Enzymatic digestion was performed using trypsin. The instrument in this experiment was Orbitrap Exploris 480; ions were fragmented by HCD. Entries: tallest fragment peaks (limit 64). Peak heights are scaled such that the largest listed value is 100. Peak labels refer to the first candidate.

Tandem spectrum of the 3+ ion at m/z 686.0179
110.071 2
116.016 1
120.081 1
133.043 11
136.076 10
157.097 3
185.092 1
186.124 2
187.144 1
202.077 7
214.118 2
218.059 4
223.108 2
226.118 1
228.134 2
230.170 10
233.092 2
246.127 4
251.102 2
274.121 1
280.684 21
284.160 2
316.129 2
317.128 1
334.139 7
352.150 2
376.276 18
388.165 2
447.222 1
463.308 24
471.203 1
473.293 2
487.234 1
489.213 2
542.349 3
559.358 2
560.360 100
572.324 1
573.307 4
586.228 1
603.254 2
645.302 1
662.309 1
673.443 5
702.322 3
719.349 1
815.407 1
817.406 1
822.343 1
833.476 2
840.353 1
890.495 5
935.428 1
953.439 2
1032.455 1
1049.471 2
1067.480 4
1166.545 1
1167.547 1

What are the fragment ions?
376.28 = y1 +K[+229.1629] | 463.31 = y2 +S | 560.36 = y3 +P | 280.68 = y3^2 | 673.44 = y4 +I | 833.48 = y5 +C[+57.0215] | 890.50 = y6 +G | 251.10 = b2 +YS | 352.15 = b3 +T | 840.35 = b8 | 953.44 = b9 +L | 1067.48 = b10 +N | 1166.55 = b11 +V | 542.35 = y3-18 | 233.09 = b2-18 | 334.14 = b3-18 | 447.22 = b4-18 | 662.31 = b7-18 | 822.34 = b8-18 | 935.43 = b9-18 | 1049.47 = b10-18 | 223.11 = a2 | 157.10 = internal VG | 185.09 = internal PS | 186.12 = internal NV-28 | 214.12 = internal NV | 218.06 = internal GC[+57.0215] | 228.13 = internal LN | 246.13 = internal C[+57.0215]L-28 | 274.12 = internal C[+57.0215]L | 317.13 = internal VGC[+57.0215] | 388.17 = internal C[+57.0215]LN | 487.23 = internal C[+57.0215]LNV | 489.21 = internal TC[+57.0215]LN | 133.04 = C(cam) immonium | 136.08 = Y immonium | 230.17 = tag ion | 1167.55 = b11 iso1

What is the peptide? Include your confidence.
YSTLGGTC[+57.0215]LNVGC[+57.0215]IPSK[+229.1629] [0.99]

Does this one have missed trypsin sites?
None present.

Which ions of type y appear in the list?
y1, y2, y3, y4, y5 and y6.

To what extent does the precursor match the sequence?
The calculated m/z equals 686.0183; accordingly, the error equals -0.6 ppm.